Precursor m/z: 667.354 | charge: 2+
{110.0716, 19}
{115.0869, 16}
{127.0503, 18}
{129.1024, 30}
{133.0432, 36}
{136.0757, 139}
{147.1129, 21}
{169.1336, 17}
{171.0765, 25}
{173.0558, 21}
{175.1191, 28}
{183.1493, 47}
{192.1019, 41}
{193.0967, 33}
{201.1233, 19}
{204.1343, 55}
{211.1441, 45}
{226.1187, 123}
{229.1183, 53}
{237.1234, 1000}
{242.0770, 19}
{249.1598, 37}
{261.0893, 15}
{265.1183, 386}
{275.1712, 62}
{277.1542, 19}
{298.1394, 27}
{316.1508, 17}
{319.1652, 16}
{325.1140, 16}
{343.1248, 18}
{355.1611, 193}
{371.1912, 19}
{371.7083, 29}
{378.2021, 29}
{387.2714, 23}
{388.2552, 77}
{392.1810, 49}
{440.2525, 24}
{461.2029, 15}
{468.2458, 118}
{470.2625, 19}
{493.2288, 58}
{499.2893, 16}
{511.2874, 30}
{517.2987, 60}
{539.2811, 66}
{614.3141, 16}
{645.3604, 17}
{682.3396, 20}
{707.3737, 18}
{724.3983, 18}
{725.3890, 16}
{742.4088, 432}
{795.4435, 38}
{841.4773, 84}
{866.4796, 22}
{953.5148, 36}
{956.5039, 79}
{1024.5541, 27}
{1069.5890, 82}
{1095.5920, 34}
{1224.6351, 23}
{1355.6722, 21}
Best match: TYLDVPQELAGK (0.99)
Modified residues: none | Formula: C60H96N14O20 | Share of listed intensity explained: 80% | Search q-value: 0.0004 | Observed mass: 1332.693 Da | Order taken from the database: T1-Y2
Identified fragments:
{110.0716, 19} ?
{115.0869, 16} ?
{127.0503, 18} ?
{129.1024, 30} y1-H2O+
{133.0432, 36} ?
{136.0757, 139} immonium Y
{147.1129, 21} y1+
{169.1336, 17} ?
{171.0765, 25} ?
{173.0558, 21} ?
{175.1191, 28} ?
{183.1493, 47} ?
{192.1019, 41} ?
{193.0967, 33} ?
{201.1233, 19} LD-CO internal
{204.1343, 55} y2+
{211.1441, 45} ?
{226.1187, 123} PQ internal
{229.1183, 53} LD internal
{237.1234, 1000} a2+
{242.0770, 19} ?
{249.1598, 37} YL-CO internal
{261.0893, 15} ?
{265.1183, 386} b2+
{275.1712, 62} y3+
{277.1542, 19} YL internal
{298.1394, 27} ?
{316.1508, 17} ?
{319.1652, 16} ?
{325.1140, 16} ?
{343.1248, 18} ?
{355.1611, 193} PQE internal
{371.1912, 19} QEL internal
{371.7083, 29} y7++
{378.2021, 29} b3+
{387.2714, 23} ?
{388.2552, 77} y4+
{392.1810, 49} YLD internal
{440.2525, 24} ?
{461.2029, 15} ?
{468.2458, 118} PQEL internal
{470.2625, 19} ?
{493.2288, 58} b4+
{499.2893, 16} y5-H2O+
{511.2874, 30} ?
{517.2987, 60} y5+
{539.2811, 66} PQELA internal
{614.3141, 16} ?
{645.3604, 17} y6+
{682.3396, 20} ?
{707.3737, 18} ?
{724.3983, 18} y7-H2O+
{725.3890, 16} y7-NH3+
{742.4088, 432} y7+
{795.4435, 38} ?
{841.4773, 84} y8+
{866.4796, 22} ?
{953.5148, 36} ?
{956.5039, 79} y9+
{1024.5541, 27} ?
{1069.5890, 82} y10+
{1095.5920, 34} ?
{1224.6351, 23} ?
{1355.6722, 21} ?

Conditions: The study's record names Spodoptera frugiperda and Trichoplusia ni. Conditions of this sample: strain: Sf21; material: cells; extract: tryptic peptides, high pH reversed-phase prefractionated; method: MaxQuant Andromeda peak list, HCD FTMS. Protease: trypsin. Fragment m/z values are singly charged equivalents where a charge could be assigned, and as recorded otherwise.